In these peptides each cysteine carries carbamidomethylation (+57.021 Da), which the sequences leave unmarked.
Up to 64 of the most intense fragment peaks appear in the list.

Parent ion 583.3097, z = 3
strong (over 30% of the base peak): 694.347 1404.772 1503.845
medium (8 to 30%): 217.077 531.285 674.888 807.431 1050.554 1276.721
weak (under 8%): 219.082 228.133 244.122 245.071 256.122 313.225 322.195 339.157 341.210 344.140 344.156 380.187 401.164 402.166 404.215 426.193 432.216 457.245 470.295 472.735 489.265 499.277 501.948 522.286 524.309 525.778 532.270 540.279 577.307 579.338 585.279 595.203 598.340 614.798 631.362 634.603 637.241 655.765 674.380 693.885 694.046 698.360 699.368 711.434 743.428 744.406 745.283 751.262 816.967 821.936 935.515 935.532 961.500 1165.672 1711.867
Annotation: y3 = 432.22; y4 = 531.29; y5 = 694.35; y6 = 807.43; y6++ = 404.22; y7 = 935.53; y8 = 1050.55; y8++ = 525.78; y10 = 1276.72; y11++ = 674.38; y12 = 1404.77; y13 = 1503.85; b2 = 245.07; b3 = 344.14; b4 = 401.16; b6 = 585.28; b7 = 698.36; y5-NH3++ = 339.16; y12-H2O++ = 693.89; y13-H2O++ = 743.43; a2 = 217.08; precursor-H2O+++ = 577.31; int(VQ) = 228.13; int(LIDK) = 470.30; y11++ isotope = 674.89
First choice: DEVGALIDKIYVQER (confidence 99%)
Mods: none; Chemical formula: C77H126N20O26; Mass error: -4.5 ppm; Bonds covered: 11 of 14; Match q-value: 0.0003; Order not shown by the fragments: D1-E2, Q13-R15

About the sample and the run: Proteins were digested with trypsin.